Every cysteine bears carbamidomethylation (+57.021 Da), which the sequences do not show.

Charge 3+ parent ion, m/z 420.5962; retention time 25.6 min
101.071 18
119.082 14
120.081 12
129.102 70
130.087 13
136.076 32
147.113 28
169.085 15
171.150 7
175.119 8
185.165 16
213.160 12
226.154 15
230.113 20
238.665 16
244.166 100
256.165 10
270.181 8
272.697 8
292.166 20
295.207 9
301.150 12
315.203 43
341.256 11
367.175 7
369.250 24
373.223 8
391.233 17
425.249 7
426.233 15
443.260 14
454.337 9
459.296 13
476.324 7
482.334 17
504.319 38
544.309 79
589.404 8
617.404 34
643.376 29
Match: YKVILVTQAPK
How sure: 99%
Modified residues: none; Formula: C60H102N14O15; Calculated mass: 1258.7649 Da; Intensity explained: 80%; Backbone bonds with an ion: 9 of 10; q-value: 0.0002; Protein match: Uncharacterized protein (ANACAC_01344, B0MCQ2); Protein positions: 372-382; Protein's organism: Anaerostipes caccae; Observed mass: 1258.767 Da; Order taken from the database: Y1-K2
Fragment matches: immonium Q at 101.071; y(1)-18 at 129.102; y(1)-17 at 130.087; immonium Y at 136.076; y(1) at 147.113; internal VI-28 at 185.165; internal VI at 213.160; y(2)-18 at 226.154; internal TQ at 230.113; y(2) at 244.166; b(2) at 292.166; internal TQA at 301.150; y(3) at 315.203; internal KVI at 341.256; b(3)-18 at 373.223; b(3) at 391.233; y(4)-18 at 425.249; y(4)-17 at 426.233; y(4) at 443.260; internal KVIL at 454.337; a(4) at 476.324; b(4) at 504.319; y(5) at 544.309; a(5) at 589.404; b(5) at 617.404; y(6) at 643.376

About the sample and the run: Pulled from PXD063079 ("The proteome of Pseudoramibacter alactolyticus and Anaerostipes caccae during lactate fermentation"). Species in the dataset: Anaerostipes caccae and Pseudoramibacter alactolyticus. Proteomics of the chain-elongating bacteria Pseudoramibacter alactolyticus and Anaerostipes caccae grown on lactate with added acetate. For P. alactolyticus, the effect of leaving out acetate on the soluble proteome was also tested by comparing cultures grown on lactate with and without acetate. Recorded for this sample: material: cells; time: mid-exponential phase. The proteins had been digested by trypsin. Acquisition: HCD on Q Exactive.